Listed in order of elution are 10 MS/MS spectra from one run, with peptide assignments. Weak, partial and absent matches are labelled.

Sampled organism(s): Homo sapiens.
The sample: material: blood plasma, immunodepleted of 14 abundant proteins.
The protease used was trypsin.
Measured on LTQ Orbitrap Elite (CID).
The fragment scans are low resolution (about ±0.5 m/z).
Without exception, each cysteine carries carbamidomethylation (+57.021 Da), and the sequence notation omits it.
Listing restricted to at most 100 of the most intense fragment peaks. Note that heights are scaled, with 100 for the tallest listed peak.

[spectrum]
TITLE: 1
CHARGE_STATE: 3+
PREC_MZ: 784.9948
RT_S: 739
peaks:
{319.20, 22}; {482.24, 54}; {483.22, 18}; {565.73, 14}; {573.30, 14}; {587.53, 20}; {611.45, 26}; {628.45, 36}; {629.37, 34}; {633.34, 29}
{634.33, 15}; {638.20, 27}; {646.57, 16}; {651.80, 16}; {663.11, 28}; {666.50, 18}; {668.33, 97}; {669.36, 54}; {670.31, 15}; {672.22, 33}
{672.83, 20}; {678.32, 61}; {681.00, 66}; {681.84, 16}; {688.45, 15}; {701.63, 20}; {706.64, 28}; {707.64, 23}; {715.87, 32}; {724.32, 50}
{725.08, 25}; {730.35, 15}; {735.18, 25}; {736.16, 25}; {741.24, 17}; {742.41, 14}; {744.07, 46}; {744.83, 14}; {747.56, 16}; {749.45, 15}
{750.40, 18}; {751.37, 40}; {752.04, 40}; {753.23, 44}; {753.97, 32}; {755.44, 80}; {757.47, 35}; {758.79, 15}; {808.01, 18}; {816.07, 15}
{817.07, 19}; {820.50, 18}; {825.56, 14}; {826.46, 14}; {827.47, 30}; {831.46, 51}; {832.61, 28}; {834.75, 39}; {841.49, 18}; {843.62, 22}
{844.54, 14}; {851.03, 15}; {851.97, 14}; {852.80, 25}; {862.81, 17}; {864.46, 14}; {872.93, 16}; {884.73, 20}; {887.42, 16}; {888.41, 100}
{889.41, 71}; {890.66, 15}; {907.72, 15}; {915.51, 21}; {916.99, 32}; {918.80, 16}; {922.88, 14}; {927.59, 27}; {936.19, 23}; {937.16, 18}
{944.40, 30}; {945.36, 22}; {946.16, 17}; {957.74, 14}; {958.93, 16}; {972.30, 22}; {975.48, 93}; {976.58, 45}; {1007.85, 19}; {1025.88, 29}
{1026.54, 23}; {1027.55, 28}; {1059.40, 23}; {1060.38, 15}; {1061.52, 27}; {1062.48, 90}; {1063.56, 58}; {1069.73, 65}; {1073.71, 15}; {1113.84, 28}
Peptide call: QSSYGQHGSGSSQSSGYGQ(deam)YGSR
Conf.: 98%
Formula: C95H137N31O40 | Calculated monoisotopic mass: 2351.9639 Da
Ions assigned: [(319.20, "y_3"), (482.24, "y_4"), (483.22, "y_4 isotope"), (646.57, "b_13++"), (668.33, "y_6"), (669.36, "y_6 isotope"), (831.46, "y_7"), (832.61, "y_7 isotope"), (888.41, "y_8"), (889.41, "y_8 isotope"), (944.40, "y_19++"), (975.48, "y_9"), (976.58, "y_9 isotope"), (1025.88, "y_20++"), (1062.48, "y_10"), (1063.56, "y_10 isotope"), (1069.73, "y_21++")]

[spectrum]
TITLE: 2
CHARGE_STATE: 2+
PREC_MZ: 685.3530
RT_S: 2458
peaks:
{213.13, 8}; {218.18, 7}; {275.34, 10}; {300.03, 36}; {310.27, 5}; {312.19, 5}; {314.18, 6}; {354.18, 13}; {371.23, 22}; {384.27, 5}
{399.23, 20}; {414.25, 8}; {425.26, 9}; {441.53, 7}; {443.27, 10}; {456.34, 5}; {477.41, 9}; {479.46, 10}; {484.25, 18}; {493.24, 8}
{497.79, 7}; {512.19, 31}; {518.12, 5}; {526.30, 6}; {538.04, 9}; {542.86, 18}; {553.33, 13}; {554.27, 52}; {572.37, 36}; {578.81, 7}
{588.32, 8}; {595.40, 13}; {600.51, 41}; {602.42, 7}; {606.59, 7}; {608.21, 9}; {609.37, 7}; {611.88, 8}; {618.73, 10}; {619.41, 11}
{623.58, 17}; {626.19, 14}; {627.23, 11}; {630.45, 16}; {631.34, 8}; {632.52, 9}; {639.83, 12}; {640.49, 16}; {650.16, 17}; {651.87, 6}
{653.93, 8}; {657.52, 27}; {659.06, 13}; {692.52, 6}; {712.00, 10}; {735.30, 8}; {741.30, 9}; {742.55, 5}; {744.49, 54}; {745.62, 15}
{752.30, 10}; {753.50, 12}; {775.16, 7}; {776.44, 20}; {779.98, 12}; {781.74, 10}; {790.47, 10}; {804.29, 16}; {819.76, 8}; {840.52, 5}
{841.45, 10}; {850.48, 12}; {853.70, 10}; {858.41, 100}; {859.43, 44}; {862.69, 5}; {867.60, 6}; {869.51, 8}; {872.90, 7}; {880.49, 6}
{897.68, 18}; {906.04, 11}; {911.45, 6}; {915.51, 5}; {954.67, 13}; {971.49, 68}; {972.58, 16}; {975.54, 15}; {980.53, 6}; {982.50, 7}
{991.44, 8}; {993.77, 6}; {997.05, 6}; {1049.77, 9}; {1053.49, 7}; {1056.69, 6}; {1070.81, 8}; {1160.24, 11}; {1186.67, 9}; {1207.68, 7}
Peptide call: SPDVINGSPIS(fo)QK
Conf.: 70%
Other contenders: SPDVINGS(fo)PISQK (15%)
Ions assigned (top candidate): [(275.34, "y_2"), (300.03, "b_3"), (371.23, "a_4"), (399.23, "b_4"), (484.25, "a_5"), (512.19, "b_5"), (600.51, "y_5"), (608.21, "b_6-H2O"), (626.19, "b_6"), (744.49, "y_7"), (745.62, "y_7 isotope"), (752.30, "b_8-H2O"), (840.52, "y_8-H2O"), (858.41, "y_8"), (859.43, "y_8 isotope"), (971.49, "y_9"), (972.58, "y_9 isotope"), (980.53, "b_10"), (1053.49, "y_10-NH3")]

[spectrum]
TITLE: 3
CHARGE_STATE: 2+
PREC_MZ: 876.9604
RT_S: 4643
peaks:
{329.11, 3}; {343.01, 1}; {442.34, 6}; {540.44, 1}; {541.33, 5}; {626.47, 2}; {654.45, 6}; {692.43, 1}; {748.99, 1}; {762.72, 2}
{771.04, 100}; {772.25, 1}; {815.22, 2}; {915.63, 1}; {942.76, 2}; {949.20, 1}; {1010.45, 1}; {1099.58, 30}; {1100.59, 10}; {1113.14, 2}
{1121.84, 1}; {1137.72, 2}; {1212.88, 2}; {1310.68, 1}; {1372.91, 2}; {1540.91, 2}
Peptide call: VIPACLPSPNYVVAD(-h2o)R
Conf.: 85%
Formula: C79H125N21O22S | Calculated monoisotopic mass: 1751.9029 Da
Ions assigned: [(442.34, "y_4"), (654.45, "b_6"), (771.04, "y_14++"), (1099.58, "y_10"), (1100.59, "y_10 isotope")]

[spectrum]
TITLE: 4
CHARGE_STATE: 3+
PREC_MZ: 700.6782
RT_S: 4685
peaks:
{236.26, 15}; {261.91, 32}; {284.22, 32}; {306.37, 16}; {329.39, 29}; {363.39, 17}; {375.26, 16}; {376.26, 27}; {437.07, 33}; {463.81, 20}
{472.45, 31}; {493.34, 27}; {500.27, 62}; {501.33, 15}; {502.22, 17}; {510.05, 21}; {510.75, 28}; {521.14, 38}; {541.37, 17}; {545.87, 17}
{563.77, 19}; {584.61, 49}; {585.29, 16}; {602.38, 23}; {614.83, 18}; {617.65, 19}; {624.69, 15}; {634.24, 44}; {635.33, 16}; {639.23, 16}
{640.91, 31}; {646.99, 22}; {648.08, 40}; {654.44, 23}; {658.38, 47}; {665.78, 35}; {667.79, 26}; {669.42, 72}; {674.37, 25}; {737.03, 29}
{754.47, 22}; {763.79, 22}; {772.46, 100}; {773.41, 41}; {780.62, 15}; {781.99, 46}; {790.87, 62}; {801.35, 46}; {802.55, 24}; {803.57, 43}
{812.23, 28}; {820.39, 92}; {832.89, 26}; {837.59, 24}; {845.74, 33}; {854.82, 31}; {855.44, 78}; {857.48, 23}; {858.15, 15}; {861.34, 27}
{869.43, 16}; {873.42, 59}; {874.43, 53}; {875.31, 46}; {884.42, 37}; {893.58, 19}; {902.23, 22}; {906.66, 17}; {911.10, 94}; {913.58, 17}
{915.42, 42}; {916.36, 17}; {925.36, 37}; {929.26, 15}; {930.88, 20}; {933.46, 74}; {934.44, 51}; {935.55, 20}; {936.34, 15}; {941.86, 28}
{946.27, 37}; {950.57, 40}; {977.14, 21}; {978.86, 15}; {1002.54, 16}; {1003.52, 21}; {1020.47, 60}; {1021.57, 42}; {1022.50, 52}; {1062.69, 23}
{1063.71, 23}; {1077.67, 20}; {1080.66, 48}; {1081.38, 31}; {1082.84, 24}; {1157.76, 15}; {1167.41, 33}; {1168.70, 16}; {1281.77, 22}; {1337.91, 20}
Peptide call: (fo)-NHLQLEGLFFTNGEHTSK
Conf.: 85%
Formula: C93H138N26O30 | Calculated monoisotopic mass: 2099.0072 Da
Ions assigned: [(472.45, "y_4"), (510.75, "y_9++"), (584.61, "y_10++"), (634.24, "b_5"), (635.33, "b_5 isotope"), (640.91, "y_11++"), (658.38, "y_6"), (669.42, "y_12++"), (772.46, "y_7"), (773.41, "y_7 isotope"), (790.87, "y_14++"), (820.39, "b_7"), (854.82, "y_15++"), (873.42, "y_8"), (911.10, "y_16++"), (933.46, "b_8"), (934.44, "b_8 isotope"), (1020.47, "y_9"), (1021.57, "y_9 isotope"), (1080.66, "b_9"), (1167.41, "y_10")]

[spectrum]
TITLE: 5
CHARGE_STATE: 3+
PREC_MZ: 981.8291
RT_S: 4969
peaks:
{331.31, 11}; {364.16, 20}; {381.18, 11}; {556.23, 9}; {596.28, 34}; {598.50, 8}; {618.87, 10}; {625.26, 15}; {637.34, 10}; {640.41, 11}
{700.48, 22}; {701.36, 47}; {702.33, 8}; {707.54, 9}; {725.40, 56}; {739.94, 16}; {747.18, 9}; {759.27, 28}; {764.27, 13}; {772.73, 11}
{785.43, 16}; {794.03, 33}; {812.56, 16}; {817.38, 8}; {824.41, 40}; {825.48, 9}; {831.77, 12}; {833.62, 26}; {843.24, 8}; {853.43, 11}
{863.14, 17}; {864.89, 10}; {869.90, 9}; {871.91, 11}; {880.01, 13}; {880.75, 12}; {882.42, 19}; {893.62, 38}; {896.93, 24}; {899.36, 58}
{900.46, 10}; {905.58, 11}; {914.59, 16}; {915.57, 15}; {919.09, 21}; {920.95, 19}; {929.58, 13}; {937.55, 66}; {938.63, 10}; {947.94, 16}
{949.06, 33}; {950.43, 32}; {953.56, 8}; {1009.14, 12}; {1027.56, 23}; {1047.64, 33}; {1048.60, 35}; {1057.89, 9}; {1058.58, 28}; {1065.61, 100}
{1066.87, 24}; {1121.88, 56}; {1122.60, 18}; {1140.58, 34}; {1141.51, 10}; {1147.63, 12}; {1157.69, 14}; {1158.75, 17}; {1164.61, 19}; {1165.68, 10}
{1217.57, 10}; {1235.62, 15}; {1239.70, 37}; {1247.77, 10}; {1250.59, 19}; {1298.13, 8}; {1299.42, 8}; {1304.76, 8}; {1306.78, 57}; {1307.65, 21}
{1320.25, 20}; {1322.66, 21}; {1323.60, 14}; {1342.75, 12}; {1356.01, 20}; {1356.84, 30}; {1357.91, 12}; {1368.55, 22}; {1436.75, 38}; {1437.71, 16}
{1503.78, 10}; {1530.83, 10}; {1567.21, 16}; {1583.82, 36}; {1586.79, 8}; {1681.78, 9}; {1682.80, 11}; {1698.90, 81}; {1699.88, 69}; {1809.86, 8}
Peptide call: SVLRPSQFGGQ(deam)PCTAPLVAFQPCIPSK
Conf.: 45%
Other contenders: SVLRPSQFGGQPCTAPLVAFQ(deam)PCIPSK (25%); SVLRPSQ(deam)FGGQPCTAPLVAFQPCIPSK (5%)
Ions assigned (top candidate): [(331.31, "y_3"), (640.41, "b_6"), (701.36, "y_6"), (702.33, "y_6 isotope"), (759.27, "b_14++"), (812.56, "y_7-NH3"), (843.24, "b_16++"), (882.42, "y_24+++"), (893.62, "y_16++"), (899.36, "b_17++"), (949.06, "b_18++"), (1047.64, "y_9"), (1121.88, "b_21++"), (1140.58, "b_11-H2O"), (1141.51, "b_11-H2O isotope"), (1158.75, "b_11"), (1250.59, "b_23++"), (1322.66, "y_24++"), (1356.01, "b_25++"), (1356.84, "y_12"), (1357.91, "y_12 isotope")]

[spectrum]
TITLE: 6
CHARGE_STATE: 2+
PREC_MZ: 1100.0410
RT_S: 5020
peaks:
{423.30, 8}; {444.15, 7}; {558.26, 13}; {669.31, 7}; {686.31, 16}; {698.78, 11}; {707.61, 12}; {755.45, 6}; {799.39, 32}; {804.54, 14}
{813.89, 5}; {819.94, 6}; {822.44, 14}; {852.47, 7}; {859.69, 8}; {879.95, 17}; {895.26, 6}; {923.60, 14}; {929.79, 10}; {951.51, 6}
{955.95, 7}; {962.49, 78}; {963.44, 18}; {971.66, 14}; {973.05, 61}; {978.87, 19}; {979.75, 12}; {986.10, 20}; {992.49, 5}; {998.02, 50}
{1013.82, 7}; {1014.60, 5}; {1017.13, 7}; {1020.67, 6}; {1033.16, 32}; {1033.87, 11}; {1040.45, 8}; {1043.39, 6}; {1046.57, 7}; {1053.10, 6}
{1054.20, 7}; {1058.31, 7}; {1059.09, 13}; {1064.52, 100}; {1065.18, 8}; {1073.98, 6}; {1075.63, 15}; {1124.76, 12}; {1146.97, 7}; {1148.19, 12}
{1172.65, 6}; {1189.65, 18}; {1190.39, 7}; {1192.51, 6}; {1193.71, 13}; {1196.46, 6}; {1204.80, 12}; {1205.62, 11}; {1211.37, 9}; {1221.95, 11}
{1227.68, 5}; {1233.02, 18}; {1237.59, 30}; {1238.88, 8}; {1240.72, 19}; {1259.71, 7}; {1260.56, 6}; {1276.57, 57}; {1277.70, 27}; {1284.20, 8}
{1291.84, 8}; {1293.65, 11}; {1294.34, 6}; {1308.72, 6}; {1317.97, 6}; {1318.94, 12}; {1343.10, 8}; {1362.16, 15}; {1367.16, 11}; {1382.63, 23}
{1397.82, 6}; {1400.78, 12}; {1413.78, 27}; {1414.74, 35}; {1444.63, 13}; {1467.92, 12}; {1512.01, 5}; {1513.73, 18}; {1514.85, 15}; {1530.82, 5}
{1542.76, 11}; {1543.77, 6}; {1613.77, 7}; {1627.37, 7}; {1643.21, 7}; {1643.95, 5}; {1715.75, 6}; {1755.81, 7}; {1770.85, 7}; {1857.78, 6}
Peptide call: (fo)-LISVDTEHSNIYLQNGPDR
Conf.: 65%
Ions assigned: [(423.30, "b_4-H2O"), (444.15, "y_4"), (558.26, "y_5"), (669.31, "y_6-NH3"), (686.31, "y_6"), (707.61, "y_12++"), (799.39, "y_7"), (822.44, "y_14++"), (879.95, "y_15++"), (923.60, "b_8"), (962.49, "y_8"), (963.44, "y_8 isotope"), (973.05, "y_17++"), (992.49, "b_9-H2O"), (1075.63, "y_9"), (1172.65, "y_10-NH3"), (1189.65, "y_10"), (1237.59, "b_11"), (1276.57, "y_11"), (1277.70, "y_11 isotope"), (1382.63, "b_12-H2O"), (1400.78, "b_12"), (1413.78, "y_12"), (1513.73, "b_13"), (1514.85, "b_13 isotope"), (1542.76, "y_13"), (1543.77, "y_13 isotope"), (1613.77, "a_14"), (1755.81, "b_15"), (1857.78, "y_16")]

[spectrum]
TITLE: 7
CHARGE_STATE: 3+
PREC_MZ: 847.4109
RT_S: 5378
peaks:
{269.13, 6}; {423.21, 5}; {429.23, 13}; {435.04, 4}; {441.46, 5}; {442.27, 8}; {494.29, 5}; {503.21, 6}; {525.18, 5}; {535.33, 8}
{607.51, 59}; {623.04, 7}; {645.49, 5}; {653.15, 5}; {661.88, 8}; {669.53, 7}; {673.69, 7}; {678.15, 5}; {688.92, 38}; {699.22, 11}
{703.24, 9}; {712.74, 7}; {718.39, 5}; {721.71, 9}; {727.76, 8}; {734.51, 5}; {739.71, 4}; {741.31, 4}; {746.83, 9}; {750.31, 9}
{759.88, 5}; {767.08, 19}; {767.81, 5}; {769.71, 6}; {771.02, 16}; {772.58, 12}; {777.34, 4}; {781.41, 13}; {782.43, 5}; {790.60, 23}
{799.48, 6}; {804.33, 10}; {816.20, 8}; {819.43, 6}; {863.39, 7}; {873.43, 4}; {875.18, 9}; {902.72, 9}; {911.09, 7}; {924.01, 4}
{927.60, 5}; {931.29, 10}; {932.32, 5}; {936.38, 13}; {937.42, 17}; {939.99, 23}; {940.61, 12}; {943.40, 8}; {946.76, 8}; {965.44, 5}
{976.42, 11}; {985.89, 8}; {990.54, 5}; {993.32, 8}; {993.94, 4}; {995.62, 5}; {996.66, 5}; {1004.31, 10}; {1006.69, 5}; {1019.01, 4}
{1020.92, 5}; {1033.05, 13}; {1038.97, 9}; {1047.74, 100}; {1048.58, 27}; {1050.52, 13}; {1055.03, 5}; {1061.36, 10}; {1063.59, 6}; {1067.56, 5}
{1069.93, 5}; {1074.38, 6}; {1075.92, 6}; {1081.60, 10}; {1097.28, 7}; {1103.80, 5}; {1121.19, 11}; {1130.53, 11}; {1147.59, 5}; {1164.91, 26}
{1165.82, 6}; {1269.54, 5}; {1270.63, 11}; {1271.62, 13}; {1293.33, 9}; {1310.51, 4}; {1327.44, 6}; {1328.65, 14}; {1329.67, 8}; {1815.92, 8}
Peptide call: (fo)-IASFSQNCDIYPGKDFVQPPTK
Conf.: 70%
Other contenders: IAS(fo)FSQNCDIYPGKDFVQPPTK (15%)
Ions assigned (top candidate): [(429.23, "b_4-H2O"), (442.27, "y_4"), (607.51, "y_11++"), (669.53, "y_6"), (688.92, "y_12++"), (741.31, "b_13++"), (799.48, "y_7-NH3"), (931.29, "y_8 or y_16-H2O++"), (936.38, "b_8 or b_16++"), (939.99, "y_16++"), (985.89, "b_17++"), (1004.31, "y_17++"), (1047.74, "y_18++"), (1121.19, "y_19++"), (1164.91, "y_20++"), (1327.44, "b_11")]

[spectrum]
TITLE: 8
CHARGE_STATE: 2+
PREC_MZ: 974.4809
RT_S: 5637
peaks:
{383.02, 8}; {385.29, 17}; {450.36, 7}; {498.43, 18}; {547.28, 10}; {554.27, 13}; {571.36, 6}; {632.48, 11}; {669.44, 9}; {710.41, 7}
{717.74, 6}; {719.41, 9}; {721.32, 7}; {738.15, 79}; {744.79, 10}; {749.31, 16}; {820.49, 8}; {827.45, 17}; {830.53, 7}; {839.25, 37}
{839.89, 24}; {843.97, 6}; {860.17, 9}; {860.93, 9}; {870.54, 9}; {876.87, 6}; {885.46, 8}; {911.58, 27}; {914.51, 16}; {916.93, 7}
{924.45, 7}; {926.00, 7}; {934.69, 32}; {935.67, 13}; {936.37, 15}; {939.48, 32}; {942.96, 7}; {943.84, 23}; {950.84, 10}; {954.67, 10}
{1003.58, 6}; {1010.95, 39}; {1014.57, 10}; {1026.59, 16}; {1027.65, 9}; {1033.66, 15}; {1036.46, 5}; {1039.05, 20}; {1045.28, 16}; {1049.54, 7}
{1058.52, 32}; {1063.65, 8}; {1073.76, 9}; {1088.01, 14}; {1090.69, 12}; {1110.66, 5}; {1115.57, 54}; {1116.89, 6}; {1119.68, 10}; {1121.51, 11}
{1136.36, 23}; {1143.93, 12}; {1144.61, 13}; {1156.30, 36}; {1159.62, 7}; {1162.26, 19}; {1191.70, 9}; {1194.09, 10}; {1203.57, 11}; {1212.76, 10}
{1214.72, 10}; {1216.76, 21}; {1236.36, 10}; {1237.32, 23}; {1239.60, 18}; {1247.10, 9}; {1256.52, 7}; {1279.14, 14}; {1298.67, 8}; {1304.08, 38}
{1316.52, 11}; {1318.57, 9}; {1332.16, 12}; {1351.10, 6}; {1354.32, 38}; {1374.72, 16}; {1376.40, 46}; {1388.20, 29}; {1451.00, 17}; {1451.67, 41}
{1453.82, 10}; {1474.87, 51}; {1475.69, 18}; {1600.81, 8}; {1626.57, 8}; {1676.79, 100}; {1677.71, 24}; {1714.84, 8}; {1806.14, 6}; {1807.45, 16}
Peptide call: (fo)-GECVPGEQEPEPILIPR
Conf.: 90%
Formula: C84H134N22O29S | Calculated monoisotopic mass: 1946.9408 Da
Ions assigned: [(385.29, "y_3"), (498.43, "y_4"), (571.36, "b_5"), (738.15, "y_13++"), (820.49, "y_7-NH3"), (885.46, "b_8"), (934.69, "y_8"), (935.67, "y_8 isotope"), (1014.57, "b_9"), (1063.65, "y_9"), (1191.70, "y_10"), (1474.87, "y_13"), (1475.69, "y_13 isotope"), (1676.79, "b_15"), (1677.71, "b_15 isotope")]

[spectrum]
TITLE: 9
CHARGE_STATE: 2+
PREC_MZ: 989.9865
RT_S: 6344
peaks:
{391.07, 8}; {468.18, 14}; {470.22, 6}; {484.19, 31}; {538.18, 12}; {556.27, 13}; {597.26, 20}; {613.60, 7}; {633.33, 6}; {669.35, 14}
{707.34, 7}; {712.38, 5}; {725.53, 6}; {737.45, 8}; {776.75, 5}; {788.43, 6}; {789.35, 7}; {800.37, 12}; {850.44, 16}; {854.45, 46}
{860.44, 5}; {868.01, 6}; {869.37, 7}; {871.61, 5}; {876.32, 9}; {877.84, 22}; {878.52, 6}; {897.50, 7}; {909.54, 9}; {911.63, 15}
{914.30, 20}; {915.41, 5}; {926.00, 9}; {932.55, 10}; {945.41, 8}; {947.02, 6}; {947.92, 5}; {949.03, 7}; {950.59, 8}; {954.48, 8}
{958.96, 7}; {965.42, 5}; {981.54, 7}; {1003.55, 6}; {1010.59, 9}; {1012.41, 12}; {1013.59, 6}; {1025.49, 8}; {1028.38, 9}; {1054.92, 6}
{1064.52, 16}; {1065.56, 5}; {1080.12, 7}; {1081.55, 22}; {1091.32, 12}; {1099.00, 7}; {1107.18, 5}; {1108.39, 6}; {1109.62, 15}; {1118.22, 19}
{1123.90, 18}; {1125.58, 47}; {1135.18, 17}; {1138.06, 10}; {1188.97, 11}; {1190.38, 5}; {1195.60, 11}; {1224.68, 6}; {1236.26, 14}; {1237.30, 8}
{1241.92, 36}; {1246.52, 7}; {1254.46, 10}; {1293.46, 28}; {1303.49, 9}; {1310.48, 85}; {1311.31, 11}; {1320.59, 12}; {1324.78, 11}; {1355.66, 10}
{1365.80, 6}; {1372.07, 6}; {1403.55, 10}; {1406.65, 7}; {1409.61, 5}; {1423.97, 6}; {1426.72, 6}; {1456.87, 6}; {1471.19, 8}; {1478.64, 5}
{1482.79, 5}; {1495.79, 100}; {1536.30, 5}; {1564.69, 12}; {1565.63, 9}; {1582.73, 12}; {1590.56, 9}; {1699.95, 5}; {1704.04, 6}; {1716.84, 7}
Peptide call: E(-h2o)LTTEIDNNIEQISSYK
Conf.: 50%
Other contenders: ELTT(-h2o)EIDNNIEQISSYK (15%); ELT(-h2o)TEIDNNIEQISSYK (15%)
Ions assigned (top candidate): [(484.19, "y_4"), (538.18, "b_5-H2O"), (556.27, "b_5"), (597.26, "y_5"), (669.35, "b_6"), (707.34, "y_6-H2O"), (712.38, "y_12++"), (725.53, "y_6"), (854.45, "y_7"), (877.84, "y_15++"), (1012.41, "b_9"), (1013.59, "b_9 isotope"), (1064.52, "y_9-NH3"), (1065.56, "y_9-NH3 isotope"), (1081.55, "y_9"), (1125.58, "b_10"), (1195.60, "y_10"), (1254.46, "b_11"), (1310.48, "y_11"), (1311.31, "y_11 isotope"), (1406.65, "y_12-NH3"), (1478.64, "b_13-NH3"), (1495.79, "b_13"), (1564.69, "b_14-H2O"), (1565.63, "b_14-H2O isotope"), (1582.73, "b_14")]

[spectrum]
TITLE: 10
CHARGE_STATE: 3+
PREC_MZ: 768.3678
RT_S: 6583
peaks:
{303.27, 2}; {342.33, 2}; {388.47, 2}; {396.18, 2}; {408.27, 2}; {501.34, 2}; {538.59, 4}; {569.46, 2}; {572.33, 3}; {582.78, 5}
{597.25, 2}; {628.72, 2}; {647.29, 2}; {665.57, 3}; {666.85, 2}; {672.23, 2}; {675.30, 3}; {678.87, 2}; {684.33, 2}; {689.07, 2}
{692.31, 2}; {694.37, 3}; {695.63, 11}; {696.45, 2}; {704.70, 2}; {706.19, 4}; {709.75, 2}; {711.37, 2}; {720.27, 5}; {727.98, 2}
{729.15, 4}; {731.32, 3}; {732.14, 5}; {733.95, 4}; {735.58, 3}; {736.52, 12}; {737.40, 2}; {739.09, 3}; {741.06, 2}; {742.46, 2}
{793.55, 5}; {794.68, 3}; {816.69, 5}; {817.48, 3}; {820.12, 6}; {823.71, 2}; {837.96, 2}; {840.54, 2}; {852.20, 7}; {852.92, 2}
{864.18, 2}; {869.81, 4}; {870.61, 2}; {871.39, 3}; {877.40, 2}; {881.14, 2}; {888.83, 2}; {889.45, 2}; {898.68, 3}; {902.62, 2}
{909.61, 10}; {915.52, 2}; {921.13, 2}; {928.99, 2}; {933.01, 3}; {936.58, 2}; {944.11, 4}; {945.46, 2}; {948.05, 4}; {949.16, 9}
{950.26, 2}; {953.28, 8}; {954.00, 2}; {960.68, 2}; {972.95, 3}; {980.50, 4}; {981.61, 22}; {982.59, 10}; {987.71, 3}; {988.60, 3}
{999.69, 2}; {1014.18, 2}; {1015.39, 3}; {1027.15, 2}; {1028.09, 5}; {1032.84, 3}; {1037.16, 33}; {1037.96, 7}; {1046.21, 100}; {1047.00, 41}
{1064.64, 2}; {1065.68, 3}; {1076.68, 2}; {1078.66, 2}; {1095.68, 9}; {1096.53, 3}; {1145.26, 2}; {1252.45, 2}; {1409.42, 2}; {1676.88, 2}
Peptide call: IVEGSDAEIGM(ox)SPWQVMLFR + a sodium ion in place of a proton (+21.982 Da) (site open)
Conf.: 90%
Ions assigned: [(342.33, "b_3"), (665.57, "y_5"), (684.33, "y_11++"), (793.55, "y_6"), (794.68, "y_6 isotope"), (816.69, "y_13++"), (852.20, "y_14++"), (909.61, "y_15++"), (981.61, "y_17++"), (1037.16, "y_18-H2O++"), (1046.21, "y_18++"), (1076.68, "y_8"), (1095.68, "y_19++")]